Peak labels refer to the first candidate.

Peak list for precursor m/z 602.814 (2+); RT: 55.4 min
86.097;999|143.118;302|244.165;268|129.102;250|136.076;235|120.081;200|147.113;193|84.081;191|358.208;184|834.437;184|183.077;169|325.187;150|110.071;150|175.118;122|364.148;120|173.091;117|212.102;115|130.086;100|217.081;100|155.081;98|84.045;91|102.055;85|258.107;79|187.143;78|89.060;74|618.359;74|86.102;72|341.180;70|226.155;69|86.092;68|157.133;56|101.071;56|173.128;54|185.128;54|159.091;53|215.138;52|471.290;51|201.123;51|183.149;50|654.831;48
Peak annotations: 86.097 [immonium L/I], 244.165 [y_2], 129.102 [y_1-18], 120.081 [immonium F], 147.113 [y_1], 84.081 [immonium K-17], 358.208 [y_3], 834.437 [y_7], 183.077 [b_2-18], 325.187 [internal-INP], 364.148 [internal-SEF], 173.091 [a_2], 212.102 [internal-NP], 130.086 [y_1-17], 217.081 [internal-SE], 84.045 [immonium E-18], 102.055 [a_1], 258.107 [b_3], 618.359 [y_5], 341.180 [y_3-17], 226.155 [y_2-18], 173.128 [internal-IS-28], 471.290 [y_4], 201.123 [internal-IS]
Hits:
1. EAGISEFINPK 0.99
PTMs: none | Monoisotopic mass: 1203.6136 Da | Intensity explained: 72% | Bonds covered: 7 of 10 | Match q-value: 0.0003 | Neutral mass: 1203.613 Da | Residues whose order the peaks leave open: E1-G3, S5-E6

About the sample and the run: The sample comes from Arabidopsis thaliana. 500 epidermal peels ground in buffer; anti-FLAG bead immunoprecipitation with 3xFLAG peptide elution; SDS-PAGE, in-gel trypsin digestion, ZipTip desalting; nanoLC C18 (180 min gradient) on Q Exactive Plus, DDA top10 HCD. The proteins had been digested by trypsin. Fragmentation mode: HCD.